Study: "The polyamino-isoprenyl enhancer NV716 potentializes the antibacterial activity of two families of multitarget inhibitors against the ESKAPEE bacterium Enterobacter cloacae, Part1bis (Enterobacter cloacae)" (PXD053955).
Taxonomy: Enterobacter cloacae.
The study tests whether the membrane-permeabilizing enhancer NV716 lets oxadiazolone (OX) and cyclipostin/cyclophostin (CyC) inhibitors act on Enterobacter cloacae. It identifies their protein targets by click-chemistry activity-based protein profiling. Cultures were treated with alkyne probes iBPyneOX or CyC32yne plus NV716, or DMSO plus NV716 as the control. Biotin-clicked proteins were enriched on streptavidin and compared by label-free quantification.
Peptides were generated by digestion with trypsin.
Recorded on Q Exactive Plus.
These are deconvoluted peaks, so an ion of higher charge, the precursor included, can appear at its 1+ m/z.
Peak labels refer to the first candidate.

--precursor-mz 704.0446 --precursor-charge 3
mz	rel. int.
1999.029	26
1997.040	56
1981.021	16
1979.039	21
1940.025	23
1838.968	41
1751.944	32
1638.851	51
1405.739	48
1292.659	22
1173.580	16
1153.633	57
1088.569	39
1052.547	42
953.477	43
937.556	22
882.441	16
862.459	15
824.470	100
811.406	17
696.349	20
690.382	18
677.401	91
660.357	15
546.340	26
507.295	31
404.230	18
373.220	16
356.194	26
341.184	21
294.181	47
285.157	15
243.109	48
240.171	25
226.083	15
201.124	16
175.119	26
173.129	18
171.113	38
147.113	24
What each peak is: 147.113 = y1, 171.113 = b2, 173.129 = internal SL-CO, 201.124 = internal SL, 285.157 = internal GIN, 294.181 = y2, 341.184 = b4-H2O, 404.230 = y7-NH3++, 507.295 = y4, 677.401 = y6, 824.470 = y7, 937.556 = y8, 1153.633 = y10, 1173.580 = b11, 1638.851 = y14, 1751.944 = y15, 1838.968 = y16, 1940.025 = y17, 1979.039 = y18-H2O, 1997.040 = y18
Possible sequences:
1. LGTSLNENKSELFGINVFK (99%)
Formula: C95H152N24O30
Theoretical neutral mass: 2109.1106 Da
Explained intensity: 59%
Backbone bonds with an ion: 12 of 18
Neutral mass: 2109.112 Da